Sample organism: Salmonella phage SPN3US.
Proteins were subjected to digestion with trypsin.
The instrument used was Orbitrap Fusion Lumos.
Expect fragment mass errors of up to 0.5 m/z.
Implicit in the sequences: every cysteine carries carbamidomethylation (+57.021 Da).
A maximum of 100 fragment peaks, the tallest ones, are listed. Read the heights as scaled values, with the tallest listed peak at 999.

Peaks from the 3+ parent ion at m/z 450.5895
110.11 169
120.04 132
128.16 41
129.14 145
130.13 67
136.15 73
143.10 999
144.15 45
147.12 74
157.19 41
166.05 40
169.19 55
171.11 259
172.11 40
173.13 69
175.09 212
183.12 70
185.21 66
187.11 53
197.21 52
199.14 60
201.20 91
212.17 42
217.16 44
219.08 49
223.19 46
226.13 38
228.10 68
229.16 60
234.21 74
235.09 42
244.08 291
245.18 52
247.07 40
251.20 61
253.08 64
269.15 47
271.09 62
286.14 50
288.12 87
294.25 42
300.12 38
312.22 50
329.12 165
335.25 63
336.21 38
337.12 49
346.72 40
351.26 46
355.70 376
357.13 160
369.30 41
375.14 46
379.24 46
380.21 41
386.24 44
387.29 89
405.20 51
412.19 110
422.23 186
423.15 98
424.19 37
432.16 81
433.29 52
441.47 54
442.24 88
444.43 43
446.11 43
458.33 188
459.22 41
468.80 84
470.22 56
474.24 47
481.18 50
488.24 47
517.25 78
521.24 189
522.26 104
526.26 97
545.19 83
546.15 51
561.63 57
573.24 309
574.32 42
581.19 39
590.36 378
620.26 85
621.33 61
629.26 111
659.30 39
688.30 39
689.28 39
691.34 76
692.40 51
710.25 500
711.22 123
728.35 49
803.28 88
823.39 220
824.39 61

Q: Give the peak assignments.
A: 175.09 y1, 288.12 y2, 387.29 y3, 458.33 y4, 573.24 y5, 710.25 y6, 355.70 y6(2+), 823.39 y7, 412.19 y7(2+), 468.80 y8(2+), 526.26 y9(2+), 590.36 y11(2+), 171.11 b2, 228.10 b3, 143.10 a2, 110.11 imm. H, 459.22 y4 isotope, 574.32 y5 isotope, 711.22 y6 isotope, 824.39 y7 isotope

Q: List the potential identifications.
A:
#1 GLGADLLHDAVLR 99%